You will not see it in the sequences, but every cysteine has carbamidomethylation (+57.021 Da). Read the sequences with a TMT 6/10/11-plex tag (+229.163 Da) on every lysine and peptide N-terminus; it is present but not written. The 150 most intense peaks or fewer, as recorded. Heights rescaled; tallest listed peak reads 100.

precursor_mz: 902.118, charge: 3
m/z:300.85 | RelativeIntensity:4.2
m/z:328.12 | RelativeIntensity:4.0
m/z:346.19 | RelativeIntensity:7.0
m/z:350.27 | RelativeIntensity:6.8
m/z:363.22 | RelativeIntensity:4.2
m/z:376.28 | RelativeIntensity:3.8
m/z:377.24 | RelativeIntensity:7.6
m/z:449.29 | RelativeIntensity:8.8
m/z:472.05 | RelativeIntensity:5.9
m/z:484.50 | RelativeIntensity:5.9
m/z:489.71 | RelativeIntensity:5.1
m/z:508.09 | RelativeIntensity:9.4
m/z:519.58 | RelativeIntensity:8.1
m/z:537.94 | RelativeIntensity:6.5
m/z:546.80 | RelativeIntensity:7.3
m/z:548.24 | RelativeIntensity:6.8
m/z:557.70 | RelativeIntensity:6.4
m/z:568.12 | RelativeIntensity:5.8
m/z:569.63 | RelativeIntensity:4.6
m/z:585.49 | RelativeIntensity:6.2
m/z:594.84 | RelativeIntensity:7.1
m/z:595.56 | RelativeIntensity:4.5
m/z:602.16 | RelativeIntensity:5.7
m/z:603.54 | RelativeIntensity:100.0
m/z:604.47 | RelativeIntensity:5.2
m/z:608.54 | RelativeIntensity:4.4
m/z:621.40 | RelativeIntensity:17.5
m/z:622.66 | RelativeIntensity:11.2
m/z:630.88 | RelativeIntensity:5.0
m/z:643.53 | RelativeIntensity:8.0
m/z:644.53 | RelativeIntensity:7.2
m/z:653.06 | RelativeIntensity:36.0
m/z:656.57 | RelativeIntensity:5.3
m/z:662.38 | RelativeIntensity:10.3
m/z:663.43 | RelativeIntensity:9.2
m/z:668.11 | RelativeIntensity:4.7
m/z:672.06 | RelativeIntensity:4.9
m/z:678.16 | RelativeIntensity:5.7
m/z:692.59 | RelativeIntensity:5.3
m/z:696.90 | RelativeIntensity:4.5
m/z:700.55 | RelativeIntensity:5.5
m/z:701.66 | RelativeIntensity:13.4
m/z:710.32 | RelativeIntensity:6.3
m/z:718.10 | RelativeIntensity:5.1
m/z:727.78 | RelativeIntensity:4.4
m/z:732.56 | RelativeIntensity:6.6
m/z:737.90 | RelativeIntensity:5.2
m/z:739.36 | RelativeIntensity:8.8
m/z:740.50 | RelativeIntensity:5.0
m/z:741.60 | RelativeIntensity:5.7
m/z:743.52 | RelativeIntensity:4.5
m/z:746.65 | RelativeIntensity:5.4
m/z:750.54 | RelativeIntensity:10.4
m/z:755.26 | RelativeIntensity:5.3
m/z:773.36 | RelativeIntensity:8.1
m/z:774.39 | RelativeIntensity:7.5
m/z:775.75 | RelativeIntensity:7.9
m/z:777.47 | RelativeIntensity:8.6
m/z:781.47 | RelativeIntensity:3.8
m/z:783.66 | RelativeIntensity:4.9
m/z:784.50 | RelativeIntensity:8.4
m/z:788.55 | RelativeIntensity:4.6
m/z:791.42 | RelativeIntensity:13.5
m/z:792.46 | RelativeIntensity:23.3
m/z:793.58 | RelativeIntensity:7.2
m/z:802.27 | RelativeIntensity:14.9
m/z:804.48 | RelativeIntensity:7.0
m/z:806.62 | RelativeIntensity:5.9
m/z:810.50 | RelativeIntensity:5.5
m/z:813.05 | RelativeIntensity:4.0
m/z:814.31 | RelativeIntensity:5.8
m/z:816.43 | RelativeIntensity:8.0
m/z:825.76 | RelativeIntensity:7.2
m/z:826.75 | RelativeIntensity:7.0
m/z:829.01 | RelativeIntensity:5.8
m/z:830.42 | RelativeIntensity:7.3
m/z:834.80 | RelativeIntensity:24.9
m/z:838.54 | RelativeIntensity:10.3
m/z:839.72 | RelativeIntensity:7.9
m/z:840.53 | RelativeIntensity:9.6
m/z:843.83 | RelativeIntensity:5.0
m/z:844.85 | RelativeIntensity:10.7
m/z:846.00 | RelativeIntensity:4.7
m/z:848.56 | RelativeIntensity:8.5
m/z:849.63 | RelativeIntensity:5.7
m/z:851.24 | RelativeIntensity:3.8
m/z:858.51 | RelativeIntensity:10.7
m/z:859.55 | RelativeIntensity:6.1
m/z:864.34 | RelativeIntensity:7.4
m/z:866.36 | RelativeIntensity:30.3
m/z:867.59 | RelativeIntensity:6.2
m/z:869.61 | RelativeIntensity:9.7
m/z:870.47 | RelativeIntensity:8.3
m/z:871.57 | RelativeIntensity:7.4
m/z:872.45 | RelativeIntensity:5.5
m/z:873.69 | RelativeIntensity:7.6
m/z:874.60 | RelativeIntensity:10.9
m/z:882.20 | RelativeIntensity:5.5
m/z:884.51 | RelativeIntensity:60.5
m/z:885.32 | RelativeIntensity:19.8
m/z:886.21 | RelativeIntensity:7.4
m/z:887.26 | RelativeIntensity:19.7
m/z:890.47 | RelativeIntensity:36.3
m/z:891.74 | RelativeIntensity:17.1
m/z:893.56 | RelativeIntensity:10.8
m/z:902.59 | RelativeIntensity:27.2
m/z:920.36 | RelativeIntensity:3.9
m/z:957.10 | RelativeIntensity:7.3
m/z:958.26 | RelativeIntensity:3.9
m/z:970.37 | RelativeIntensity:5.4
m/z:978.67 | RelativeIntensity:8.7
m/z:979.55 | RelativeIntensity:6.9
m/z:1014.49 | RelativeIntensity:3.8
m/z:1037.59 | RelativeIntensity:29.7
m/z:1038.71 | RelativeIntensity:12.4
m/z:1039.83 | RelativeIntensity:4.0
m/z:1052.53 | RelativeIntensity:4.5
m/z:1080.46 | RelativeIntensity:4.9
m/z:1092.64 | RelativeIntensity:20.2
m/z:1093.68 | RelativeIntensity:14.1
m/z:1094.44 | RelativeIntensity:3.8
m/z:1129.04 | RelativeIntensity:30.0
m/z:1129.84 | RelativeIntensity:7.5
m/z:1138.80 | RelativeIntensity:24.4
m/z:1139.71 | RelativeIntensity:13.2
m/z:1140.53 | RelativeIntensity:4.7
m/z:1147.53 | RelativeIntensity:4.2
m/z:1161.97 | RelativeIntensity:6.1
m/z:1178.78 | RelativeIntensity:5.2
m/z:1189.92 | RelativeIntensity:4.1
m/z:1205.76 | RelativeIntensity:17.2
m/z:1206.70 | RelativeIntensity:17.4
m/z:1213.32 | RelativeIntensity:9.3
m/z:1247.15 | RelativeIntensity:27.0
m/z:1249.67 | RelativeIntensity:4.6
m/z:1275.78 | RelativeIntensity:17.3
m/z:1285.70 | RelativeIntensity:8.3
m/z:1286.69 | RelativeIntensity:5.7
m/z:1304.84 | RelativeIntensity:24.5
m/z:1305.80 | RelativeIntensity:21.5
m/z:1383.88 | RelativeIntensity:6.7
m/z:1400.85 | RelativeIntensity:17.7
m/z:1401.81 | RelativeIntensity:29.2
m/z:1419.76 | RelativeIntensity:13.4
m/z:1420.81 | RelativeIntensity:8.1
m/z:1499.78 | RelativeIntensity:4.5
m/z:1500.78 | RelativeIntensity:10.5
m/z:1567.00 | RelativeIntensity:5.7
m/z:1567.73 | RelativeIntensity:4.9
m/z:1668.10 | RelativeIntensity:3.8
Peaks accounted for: 350.27 is y3, 449.29 is y4, 548.24 is y5, 662.38 is y6, 791.42 is y7, 890.47 is y8, 1037.59 is y9, 519.58 is y9++, 1138.80 is y10, 1285.70 is y11, 643.53 is y11++, 1400.85 is y12, 1499.78 is y13, 750.54 is y13++, 377.24 is b1, 621.40 is b3, 792.46 is b5, 978.67 is b7, 1092.64 is b8, 1205.76 is b9, 1304.84 is b10, 653.06 is b10++, 1419.76 is b11, 1567.00 is b12, 834.80 is b13++, 1129.04 is b18++, 1401.81 is b11-H2O, 603.54 is b3-H2O or b9++, 793.58 is b5 iso1, 979.55 is b7 iso1, 1038.71 is y9 iso1, 1093.68 is b8 iso1, 1139.71 is y10 iso1, 1305.80 is b10 iso1, 1420.81 is b11 iso1
Best candidate: FMIGNGENLVDFTFVENVVHGH
Confidence in the match: 99%
Runners-up: none in contention
Molecular formula: C120[13C]4H183N30[15N]O35S; Monoisotopic mass: 2703.3318 Da; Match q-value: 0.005

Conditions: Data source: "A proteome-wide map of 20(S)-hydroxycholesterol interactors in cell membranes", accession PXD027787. The sample was sourced from Mus musculus. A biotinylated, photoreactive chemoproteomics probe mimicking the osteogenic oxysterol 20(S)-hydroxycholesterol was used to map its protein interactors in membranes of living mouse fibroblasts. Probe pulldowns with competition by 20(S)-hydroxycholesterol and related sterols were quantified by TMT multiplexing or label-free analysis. Digest: trypsin. The peptide ions were fragmented by CID. MS2 resolution: low (0.5 m/z tolerance).